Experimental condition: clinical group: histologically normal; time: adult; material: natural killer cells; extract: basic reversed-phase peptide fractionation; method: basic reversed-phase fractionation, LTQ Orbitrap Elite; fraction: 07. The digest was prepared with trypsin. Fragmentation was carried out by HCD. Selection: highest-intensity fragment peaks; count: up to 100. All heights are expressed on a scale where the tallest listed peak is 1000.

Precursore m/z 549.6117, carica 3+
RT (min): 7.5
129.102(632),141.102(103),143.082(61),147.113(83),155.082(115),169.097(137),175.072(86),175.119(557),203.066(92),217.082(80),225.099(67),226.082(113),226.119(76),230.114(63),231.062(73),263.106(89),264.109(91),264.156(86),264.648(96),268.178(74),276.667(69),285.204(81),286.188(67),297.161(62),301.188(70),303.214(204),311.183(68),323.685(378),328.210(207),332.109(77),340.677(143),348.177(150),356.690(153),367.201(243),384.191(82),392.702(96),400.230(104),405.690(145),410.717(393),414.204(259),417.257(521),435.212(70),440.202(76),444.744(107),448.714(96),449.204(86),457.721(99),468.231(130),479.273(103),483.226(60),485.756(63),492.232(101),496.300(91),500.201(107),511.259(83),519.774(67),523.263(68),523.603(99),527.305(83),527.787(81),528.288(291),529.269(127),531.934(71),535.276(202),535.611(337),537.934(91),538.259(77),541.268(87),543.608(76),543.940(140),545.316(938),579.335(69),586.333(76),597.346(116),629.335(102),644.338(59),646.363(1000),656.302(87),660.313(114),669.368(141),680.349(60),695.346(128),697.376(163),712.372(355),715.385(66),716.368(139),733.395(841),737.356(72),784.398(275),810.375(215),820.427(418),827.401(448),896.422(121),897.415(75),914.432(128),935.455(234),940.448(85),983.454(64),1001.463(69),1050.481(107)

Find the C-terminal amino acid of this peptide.
R = arginine.

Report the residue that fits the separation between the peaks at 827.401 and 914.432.
The observed gap, 87.031, agrees with the residue mass of serine (S), 87.032.

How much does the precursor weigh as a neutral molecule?
Take the m/z, subtract 1.00728, multiply what remains by 3, and you get 1645.813 Da.

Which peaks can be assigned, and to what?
[(175.119, "y1"), (303.214, "y2"), (417.257, "y3"), (545.316, "y4"), (646.363, "y5"), (323.685, "y5^2"), (733.395, "y6"), (367.201, "y6^2"), (820.427, "y7"), (410.717, "y7^2"), (935.455, "y8"), (468.231, "y8^2"), (1050.481, "y9"), (660.313, "y12^2"), (328.210, "b2"), (496.300, "b4"), (597.346, "b5"), (712.372, "b6"), (356.690, "b6^2"), (827.401, "b7"), (414.204, "b7^2"), (914.432, "b8"), (457.721, "b8^2"), (1001.463, "b9"), (285.204, "y2-H2O"), (286.188, "y2-NH3"), (400.230, "y3-NH3"), (527.305, "y4-H2O"), (528.288, "y4-NH3"), (264.648, "y4-NH3^2"), (629.335, "y5-NH3"), (715.385, "y6-H2O"), (716.368, "y6-NH3"), (311.183, "b2-NH3"), (479.273, "b4-NH3"), (579.335, "b5-H2O"), (695.346, "b6-NH3"), (348.177, "b6-NH3^2"), (810.375, "b7-NH3"), (405.690, "b7-NH3^2"), (896.422, "b8-H2O"), (897.415, "b8-NH3"), (448.714, "b8-H2O^2"), (449.204, "b8-NH3^2"), (983.454, "b9-H2O"), (492.232, "b9-H2O^2"), (543.608, "parent-H2O^3"), (543.940, "parent-NH3^3"), (141.102, "int PA-CO"), (169.097, "int PA"), (175.072, "int SS"), (203.066, "int DS"), (217.082, "int TD"), (230.114, "int TQ"), (231.062, "int DD"), (332.109, "int TDD"), (500.201, "int PATDD")]

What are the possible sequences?
* (carb)-KRPATDDSSTQNKR (prob. 99%)

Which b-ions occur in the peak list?
b2, b4, b5, b6, b7, b8 and b9.

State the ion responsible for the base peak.
m/z 646.363 is assigned as y5, that is, the last 5 residues (TQNKR), charge 1+.